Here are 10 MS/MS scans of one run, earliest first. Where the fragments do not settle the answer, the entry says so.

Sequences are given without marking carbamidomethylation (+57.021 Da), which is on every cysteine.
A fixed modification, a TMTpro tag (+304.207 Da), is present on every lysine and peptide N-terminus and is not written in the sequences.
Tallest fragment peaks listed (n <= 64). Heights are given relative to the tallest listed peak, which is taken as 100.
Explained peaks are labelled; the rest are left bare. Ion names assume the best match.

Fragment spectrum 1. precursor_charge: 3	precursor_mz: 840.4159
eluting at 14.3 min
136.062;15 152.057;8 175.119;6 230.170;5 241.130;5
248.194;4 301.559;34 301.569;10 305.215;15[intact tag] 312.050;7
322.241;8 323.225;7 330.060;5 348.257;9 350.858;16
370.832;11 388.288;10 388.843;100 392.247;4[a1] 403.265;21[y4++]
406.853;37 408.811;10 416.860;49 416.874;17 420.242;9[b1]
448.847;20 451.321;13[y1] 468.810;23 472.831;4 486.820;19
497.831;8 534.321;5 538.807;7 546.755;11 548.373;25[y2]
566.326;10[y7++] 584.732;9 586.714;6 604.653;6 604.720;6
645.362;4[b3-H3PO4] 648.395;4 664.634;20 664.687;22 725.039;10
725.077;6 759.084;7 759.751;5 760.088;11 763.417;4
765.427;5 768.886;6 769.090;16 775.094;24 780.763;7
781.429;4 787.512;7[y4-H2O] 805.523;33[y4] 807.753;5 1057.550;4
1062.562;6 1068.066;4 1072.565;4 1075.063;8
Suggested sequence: DRS[Phospho]PHRSS[Phospho]PNDTRPK isolated at M+1 - possible; DRS[Phospho]PHRS[Phospho]SPNDTRPK isolated at M+1 - unlikely
Same sequence; the site is what is uncertain.

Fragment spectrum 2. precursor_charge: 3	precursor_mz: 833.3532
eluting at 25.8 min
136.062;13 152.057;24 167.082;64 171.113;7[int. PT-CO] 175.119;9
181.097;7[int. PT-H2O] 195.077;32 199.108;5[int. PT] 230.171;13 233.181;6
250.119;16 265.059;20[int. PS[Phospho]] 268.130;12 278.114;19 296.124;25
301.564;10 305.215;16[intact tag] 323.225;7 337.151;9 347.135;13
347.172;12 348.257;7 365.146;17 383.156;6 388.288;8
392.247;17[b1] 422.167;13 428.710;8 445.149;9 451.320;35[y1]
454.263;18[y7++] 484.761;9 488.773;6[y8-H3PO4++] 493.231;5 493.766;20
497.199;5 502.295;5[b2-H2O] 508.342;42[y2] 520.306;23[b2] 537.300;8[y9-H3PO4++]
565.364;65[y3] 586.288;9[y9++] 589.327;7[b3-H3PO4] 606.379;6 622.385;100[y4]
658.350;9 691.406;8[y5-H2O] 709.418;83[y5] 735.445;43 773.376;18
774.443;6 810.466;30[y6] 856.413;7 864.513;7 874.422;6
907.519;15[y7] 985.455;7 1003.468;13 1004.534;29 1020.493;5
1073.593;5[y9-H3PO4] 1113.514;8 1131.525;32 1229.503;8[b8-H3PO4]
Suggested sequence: SQS[Phospho]S[Phospho]DTEQPS[Phospho]PTSGGGK - possible; SQS[Phospho]SDT[Phospho]EQPS[Phospho]PTSGGGK - unlikely; SQSS[Phospho]DT[Phospho]EQPS[Phospho]PTSGGGK - unlikely
Same sequence; the site is what is uncertain.
Taxon: Mus musculus

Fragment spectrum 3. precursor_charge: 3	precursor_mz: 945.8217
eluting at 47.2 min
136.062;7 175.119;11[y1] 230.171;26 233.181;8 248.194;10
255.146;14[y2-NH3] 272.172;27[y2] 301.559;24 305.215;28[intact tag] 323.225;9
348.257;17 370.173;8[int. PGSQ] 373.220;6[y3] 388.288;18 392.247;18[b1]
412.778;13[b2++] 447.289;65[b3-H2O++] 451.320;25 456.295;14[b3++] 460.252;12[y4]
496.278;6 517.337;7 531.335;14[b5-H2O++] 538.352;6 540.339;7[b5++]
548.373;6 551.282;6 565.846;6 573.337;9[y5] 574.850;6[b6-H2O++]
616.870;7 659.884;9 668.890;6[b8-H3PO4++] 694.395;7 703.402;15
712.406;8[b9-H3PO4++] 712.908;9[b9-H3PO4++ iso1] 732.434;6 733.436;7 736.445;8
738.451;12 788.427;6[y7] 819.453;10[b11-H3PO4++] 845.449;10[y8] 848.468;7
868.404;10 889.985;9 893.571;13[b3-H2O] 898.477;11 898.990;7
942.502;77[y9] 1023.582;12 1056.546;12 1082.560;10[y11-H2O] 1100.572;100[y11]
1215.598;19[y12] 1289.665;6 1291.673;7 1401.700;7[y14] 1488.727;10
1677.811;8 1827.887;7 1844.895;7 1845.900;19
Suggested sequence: SKSPASTS[Phospho]SVN[Deamidated]GTPGSQLSTPR - probable
Taxon: Mus musculus
Residues whose order the peaks leave open: P4-A5, S6-S8, S9-V10, G12-T13, S16-Q17

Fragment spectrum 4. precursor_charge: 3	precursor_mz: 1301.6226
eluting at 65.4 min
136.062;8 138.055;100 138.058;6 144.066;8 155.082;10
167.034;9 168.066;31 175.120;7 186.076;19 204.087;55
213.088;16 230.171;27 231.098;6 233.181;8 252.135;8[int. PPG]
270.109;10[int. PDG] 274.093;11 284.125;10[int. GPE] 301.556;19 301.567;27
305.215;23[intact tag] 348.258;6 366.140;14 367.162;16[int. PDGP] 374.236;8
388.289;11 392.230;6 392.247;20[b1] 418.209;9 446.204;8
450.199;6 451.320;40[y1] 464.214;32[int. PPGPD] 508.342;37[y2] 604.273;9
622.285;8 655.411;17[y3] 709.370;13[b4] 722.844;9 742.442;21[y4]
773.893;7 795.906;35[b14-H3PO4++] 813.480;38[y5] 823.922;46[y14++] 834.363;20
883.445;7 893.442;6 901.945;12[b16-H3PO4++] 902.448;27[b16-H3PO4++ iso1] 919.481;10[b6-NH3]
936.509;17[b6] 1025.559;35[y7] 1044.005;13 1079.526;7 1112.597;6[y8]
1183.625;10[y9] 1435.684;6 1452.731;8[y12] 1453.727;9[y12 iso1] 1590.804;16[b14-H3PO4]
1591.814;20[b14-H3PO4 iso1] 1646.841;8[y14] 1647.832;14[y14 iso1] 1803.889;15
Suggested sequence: SSTEARPGTSTAGT[Phospho]PDGPEAPPGPDASPDASFGK isolated at M+2 - likely

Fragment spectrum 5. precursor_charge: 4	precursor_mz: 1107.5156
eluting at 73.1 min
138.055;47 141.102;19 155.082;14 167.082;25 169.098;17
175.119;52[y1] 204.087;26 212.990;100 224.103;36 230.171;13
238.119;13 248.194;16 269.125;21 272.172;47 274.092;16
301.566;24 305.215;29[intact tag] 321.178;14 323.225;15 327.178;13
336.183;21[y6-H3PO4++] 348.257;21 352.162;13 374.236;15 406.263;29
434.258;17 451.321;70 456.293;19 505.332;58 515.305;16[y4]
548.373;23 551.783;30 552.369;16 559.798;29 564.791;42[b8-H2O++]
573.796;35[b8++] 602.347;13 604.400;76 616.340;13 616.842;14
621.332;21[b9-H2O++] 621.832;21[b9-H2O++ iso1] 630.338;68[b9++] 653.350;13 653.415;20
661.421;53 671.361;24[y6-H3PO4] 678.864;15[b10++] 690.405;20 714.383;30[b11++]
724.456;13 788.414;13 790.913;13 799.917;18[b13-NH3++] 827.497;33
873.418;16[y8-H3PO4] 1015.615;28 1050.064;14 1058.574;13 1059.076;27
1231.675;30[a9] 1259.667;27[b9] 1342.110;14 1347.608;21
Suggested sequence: SRGEHSSTLPASTPSYTSGTSPTSLSSLEEDSDSS[Phospho]PSRR isolated at M+2 - unlikely; SRGEHSSTLPASTPSYTSGTSPTSLSSLEEDSDS[Phospho]SPSRR isolated at M+2 - unlikely
Same sequence; the site is what is uncertain.

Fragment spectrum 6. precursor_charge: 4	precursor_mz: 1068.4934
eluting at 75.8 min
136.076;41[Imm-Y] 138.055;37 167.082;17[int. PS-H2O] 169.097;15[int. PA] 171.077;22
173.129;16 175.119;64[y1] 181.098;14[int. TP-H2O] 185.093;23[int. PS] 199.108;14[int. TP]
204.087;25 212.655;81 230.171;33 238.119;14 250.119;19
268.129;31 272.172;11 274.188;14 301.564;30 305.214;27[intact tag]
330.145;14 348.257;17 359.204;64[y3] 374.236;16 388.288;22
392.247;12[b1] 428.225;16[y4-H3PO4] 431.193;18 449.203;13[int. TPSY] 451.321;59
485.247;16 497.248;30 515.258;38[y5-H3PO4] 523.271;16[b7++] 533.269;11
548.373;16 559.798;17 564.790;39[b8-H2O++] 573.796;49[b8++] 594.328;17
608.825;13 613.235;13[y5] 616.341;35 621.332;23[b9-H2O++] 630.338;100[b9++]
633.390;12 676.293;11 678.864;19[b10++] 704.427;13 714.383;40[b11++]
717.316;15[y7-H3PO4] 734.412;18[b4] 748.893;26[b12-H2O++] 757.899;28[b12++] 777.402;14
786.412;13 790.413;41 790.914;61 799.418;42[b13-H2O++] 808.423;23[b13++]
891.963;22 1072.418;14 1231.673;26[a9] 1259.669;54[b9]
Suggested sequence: SRGEHSSTLPASTPSYTSGTSPTSLSSLEEDSDSS[Phospho]PSR isolated at M+2 - probable
Taxon: Mus musculus
Residues whose order the peaks leave open: R2-E4, H5-S7, P14-D33, S34-S35, P36-S37

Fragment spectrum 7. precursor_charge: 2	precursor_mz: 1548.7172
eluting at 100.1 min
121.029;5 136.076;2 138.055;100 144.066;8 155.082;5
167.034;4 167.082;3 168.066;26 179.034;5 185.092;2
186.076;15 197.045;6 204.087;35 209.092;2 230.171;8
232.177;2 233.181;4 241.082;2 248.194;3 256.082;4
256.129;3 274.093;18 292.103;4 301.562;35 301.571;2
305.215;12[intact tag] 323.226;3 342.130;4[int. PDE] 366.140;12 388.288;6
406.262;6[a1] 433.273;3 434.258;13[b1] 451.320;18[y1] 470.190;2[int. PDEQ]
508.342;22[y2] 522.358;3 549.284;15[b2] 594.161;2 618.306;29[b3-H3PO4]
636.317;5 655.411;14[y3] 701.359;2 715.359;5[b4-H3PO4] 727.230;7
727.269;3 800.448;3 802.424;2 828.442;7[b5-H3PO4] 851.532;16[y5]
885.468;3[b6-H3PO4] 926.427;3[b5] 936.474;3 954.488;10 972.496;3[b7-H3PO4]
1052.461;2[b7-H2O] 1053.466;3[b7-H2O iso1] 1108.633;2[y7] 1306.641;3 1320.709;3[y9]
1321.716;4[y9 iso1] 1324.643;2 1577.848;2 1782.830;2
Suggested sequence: EDS[Phospho]PLGSPGSQPGT[Phospho]PDEQPVFGK isolated at M+2 - likely; EDS[Phospho]PLGSPGS[Phospho]QPGTPDEQPVFGK isolated at M+2 - unlikely; EDSPLGS[Phospho]PGSQPGT[Phospho]PDEQPVFGK isolated at M+2 - unlikely
Same sequence; the site is what is uncertain.
Taxon: Mus musculus

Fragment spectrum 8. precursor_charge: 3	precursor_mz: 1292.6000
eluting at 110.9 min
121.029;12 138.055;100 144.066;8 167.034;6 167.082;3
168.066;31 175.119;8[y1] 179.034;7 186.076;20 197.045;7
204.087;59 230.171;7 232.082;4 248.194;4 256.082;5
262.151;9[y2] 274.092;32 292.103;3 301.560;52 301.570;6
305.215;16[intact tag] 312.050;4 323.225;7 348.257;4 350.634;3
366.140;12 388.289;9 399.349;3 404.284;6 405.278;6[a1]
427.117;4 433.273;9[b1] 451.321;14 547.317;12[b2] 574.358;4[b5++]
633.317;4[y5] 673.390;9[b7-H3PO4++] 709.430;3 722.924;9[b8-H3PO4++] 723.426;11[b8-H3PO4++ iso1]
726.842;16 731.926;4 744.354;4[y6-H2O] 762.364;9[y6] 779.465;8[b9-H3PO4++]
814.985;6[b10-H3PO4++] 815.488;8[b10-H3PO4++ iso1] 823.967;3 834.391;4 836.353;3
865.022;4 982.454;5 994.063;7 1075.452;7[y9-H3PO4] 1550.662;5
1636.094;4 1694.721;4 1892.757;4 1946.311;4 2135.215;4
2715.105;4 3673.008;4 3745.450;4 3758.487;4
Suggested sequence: QNPAKS[Phospho]EVIAVEESGPVYDS[Phospho]EDELEESR isolated at M+1 - likely; QNPAKS[Phospho]EVIAVEES[Phospho]GPVYDSEDELEESR isolated at M+1 - unlikely; QNPAKS[Phospho]EVIAVEESGPVY[Phospho]DSEDELEESR isolated at M+1 - unlikely
Same sequence; the site is what is uncertain.
Taxon: Mus musculus

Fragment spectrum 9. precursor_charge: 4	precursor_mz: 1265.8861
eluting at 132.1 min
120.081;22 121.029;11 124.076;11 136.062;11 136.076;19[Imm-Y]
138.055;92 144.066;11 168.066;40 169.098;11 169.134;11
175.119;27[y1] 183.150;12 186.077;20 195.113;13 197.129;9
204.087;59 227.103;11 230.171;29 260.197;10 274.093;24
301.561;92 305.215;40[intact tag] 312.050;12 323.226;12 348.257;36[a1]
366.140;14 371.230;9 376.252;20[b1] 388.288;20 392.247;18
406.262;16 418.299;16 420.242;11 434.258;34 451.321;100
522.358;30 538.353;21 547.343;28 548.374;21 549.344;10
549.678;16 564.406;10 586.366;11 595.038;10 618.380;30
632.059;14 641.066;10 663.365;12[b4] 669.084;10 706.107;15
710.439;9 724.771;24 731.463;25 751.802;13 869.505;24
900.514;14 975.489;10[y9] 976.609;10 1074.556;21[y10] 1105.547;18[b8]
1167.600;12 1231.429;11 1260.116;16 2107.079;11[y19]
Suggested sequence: AASEQQADASGGDS[Phospho]PKDESKPPYSYAQLIVQAISSAQDR isolated at M+2 - unlikely; AASEQQADAS[Phospho]GGDSPKDESKPPYSYAQLIVQAISSAQDR isolated at M+2 - unlikely; AASEQQADASGGDSPKDESKPPYSY[Phospho]AQLIVQAISSAQDR isolated at M+2 - unlikely; AASEQQADASGGDSPKDESKPPY[Phospho]SYAQLIVQAISSAQDR isolated at M+2 - unlikely
Same sequence; the site is what is uncertain.

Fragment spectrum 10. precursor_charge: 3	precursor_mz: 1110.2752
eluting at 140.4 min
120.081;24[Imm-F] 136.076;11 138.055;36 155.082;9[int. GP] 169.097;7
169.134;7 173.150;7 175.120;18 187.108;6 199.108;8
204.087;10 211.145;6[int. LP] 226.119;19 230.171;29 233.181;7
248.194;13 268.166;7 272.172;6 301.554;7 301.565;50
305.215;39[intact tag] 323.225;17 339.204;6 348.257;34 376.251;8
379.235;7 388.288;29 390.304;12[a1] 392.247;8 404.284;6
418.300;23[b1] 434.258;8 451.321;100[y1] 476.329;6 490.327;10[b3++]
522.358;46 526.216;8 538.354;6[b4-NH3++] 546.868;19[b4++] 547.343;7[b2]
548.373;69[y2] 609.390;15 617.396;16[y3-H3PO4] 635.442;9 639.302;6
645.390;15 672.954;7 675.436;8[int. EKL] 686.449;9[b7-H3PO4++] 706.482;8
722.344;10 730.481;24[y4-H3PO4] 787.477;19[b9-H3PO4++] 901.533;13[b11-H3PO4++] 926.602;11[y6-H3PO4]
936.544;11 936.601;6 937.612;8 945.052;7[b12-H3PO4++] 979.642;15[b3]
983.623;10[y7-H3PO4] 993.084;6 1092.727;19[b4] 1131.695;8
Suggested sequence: IEKLPS[Phospho]ISDLDSIFGPVLS[Phospho]PK isolated at M+1 - likely; IEKLPSIS[Phospho]DLDSIFGPVLS[Phospho]PK isolated at M+1 - unlikely
Same sequence; the site is what is uncertain.

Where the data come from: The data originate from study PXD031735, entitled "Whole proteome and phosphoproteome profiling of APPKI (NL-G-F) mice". Species sampled: Mus musculus. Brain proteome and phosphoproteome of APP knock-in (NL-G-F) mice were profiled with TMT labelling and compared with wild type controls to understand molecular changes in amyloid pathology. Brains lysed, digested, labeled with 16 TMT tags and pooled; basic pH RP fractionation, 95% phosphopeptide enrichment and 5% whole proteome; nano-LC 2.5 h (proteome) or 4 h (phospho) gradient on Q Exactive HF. The sample: material: brain. Protein digestion was performed with trypsin. Acquisition: HCD on Q Exactive HF.